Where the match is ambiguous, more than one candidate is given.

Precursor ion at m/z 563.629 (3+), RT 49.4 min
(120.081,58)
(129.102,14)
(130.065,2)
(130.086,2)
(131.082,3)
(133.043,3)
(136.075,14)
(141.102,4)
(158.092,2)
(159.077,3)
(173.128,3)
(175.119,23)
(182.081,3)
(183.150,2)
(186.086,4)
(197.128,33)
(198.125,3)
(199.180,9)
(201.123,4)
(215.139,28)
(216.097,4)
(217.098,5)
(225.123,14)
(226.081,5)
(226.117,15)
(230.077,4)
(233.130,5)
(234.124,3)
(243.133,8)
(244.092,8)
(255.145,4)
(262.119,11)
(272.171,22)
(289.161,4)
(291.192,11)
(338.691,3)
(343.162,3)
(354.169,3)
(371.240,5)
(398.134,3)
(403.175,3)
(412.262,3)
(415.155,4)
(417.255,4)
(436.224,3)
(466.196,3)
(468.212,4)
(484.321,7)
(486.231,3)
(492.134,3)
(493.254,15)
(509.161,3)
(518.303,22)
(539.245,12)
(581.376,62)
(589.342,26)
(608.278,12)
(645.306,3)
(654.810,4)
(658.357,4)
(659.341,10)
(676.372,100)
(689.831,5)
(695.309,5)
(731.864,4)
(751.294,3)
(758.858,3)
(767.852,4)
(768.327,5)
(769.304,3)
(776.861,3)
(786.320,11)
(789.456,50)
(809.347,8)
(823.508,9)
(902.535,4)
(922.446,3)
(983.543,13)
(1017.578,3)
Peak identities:
- y1, 175.12
- y2, 272.17
- y3, 371.24
- y4, 484.32
- y5, 581.38
- y5^2, 291.19
- y6, 823.51
- y6^2, 412.26
- y7, 983.54
- b2, 262.12
- y1-NH3, 158.09
- y2-NH3, 255.15
- a2, 234.12
- immonium F, 120.08
- immonium C(cam), 133.04
Putative IDs: {"FNETTLC(cam)K(gg)PLVPR": 0.99}
Chemical formula: C74H121N21O22S | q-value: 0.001 | Organism: Mus musculus

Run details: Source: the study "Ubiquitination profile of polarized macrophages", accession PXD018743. Sample organism: Mus musculus. Peptides were produced with trypsin as the protease. Instrument and fragmentation method: Q Exactive, HCD.